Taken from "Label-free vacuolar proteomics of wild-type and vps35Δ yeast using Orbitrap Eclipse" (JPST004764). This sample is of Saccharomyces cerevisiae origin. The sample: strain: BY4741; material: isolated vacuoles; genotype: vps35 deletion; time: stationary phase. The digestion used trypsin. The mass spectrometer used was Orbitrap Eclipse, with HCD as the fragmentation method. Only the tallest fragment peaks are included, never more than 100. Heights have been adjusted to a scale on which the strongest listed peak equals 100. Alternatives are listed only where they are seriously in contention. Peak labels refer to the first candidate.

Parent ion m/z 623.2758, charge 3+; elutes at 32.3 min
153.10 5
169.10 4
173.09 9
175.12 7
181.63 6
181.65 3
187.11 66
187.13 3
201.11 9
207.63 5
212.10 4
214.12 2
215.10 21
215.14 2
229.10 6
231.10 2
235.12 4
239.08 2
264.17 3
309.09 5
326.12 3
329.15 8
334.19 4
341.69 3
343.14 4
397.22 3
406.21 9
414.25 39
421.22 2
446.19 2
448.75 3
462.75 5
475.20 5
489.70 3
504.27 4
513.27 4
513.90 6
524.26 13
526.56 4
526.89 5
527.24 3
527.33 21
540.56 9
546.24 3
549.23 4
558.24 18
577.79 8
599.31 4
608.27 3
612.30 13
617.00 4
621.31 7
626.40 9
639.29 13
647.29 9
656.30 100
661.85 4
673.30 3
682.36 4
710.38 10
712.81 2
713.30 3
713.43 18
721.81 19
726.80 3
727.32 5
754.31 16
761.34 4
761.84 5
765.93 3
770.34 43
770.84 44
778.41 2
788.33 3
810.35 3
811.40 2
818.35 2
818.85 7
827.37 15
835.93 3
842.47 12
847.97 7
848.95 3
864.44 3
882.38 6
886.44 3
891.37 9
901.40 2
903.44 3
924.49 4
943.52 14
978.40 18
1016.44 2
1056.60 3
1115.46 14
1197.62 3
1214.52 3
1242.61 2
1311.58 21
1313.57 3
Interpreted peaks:
m/z 656.30: y10 2+
m/z 187.11: a2
m/z 770.84: y12 2+ iso1
m/z 770.34: y12 2+
m/z 215.10: b2
m/z 1311.58: y10
m/z 721.81: y11 2+
m/z 558.24: y8 2+
m/z 978.40: y7
m/z 754.31: y5
m/z 827.37: y13 2+
m/z 1115.46: y8
m/z 639.29: y4
m/z 524.26: y3
m/z 891.37: y6
m/z 201.11: int PM-CO
m/z 647.29: y10-H2O 2+
m/z 329.15: b3
m/z 175.12: y1
m/z 818.85: y13-NH3 2+
m/z 513.90: y12 3+
m/z 229.10: int PM
m/z 761.84: y12-H2O 2+ iso1
m/z 761.34: y12-H2O 2+
m/z 334.19: int PVH
m/z 343.14: int NPM
m/z 549.23: y8-H2O 2+
m/z 212.10: int NP
m/z 489.70: y7 2+
m/z 673.30: int PVHSHN[+0.9840]
m/z 713.30: y11-NH3 2+
m/z 712.81: y11-H2O 2+
m/z 818.35: y13-H2O 2+
m/z 214.12: int VN
m/z 446.19: y6 2+
m/z 421.22: int PVHS
Top candidate: DVNPMPVHSHN[+0.9840]DYWR
Posterior probability: 99%
Lower-ranked matches: none
PTMs: deamidation on N11; Bond coverage: 11 of 14; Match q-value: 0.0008; Observed mass: 1866.806 Da; Residues whose order the peaks leave open: D1-V2, P6-V7, Y13-W14